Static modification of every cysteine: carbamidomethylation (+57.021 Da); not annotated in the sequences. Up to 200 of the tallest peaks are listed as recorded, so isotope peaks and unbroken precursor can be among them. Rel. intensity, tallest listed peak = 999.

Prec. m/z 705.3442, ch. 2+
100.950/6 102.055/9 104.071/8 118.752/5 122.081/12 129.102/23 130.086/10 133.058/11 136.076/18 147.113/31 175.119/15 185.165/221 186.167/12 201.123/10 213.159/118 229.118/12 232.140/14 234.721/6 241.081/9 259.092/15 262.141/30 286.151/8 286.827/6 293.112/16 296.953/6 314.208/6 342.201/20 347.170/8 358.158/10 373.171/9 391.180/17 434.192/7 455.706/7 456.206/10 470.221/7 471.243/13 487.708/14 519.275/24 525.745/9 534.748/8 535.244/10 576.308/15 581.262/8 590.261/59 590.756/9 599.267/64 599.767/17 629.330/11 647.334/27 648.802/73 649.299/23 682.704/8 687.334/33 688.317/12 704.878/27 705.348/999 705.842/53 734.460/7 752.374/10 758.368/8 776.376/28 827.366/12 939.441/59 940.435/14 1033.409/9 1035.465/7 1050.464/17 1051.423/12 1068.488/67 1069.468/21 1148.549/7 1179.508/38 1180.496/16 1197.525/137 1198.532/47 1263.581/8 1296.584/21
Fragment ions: 147.113 = y1 +K, 262.141 = y2 +D, 391.180 = y3 +E, 519.275 = y4 +K, 647.334 = y5 +Q, 776.376 = y6 +E, 939.441 = y7 +Y, 470.221 = y7^2, 1068.488 = y8 +E, 534.748 = y8^2, 1197.525 = y9 +E, 599.267 = y9^2, 1296.584 = y10 +V, 648.802 = y10^2, 213.159 = b2 +IV, 342.201 = b3 +E, 471.243 = b4 +E, 1148.549 = b9, 1263.581 = b10 +D, 129.102 = y1-18, 130.086 = y1-17, 373.171 = y3-18, 629.330 = y5-18, 758.368 = y6-18, 1050.464 = y8-18, 525.745 = y8-18^2, 1179.508 = y9-18, 1180.496 = y9-17, 590.261 = y9-18^2, 185.165 = a2, 314.208 = a3, 201.123 = VE-28 internal, 229.118 = VE internal, 241.081 = EE-18 internal, 259.092 = EE internal, 293.112 = EY internal, 358.158 = VEE internal, 102.055 = Imm-E, 136.076 = Imm-Y, 186.167 = a2 13C, 599.767 = y9^2 13C, 649.299 = y10^2 13C, 1198.532 = y9 13C
Candidates, best first:
1. IVEEYEQKEDK 99%
Modified residues: none
Formula: C61H96N14O24
Precursor error: +1.2 ppm
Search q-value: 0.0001
Source protein: THIF-type NAD/FAD binding fold domain-containing protein (AXG93_1617s1380, A0A176W7Q2)
Order taken from the database: none

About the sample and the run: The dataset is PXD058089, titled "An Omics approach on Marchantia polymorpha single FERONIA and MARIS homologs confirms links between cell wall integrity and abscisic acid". Species of origin: Marchantia polymorpha. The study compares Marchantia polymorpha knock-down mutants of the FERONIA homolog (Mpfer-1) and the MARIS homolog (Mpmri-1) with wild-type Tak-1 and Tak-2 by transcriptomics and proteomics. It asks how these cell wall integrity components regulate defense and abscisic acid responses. Recorded for this sample: run type: fraction series; material: thallus with rhizoids; pooled conditions: Tak-1, Tak-2, Mpfer-1, Mpmri-1; extract: strong cation exchange fractionation; fraction: SCX fraction 6. Digestion: trypsin. Fragmentation: HCD; instrument: Q Exactive Plus.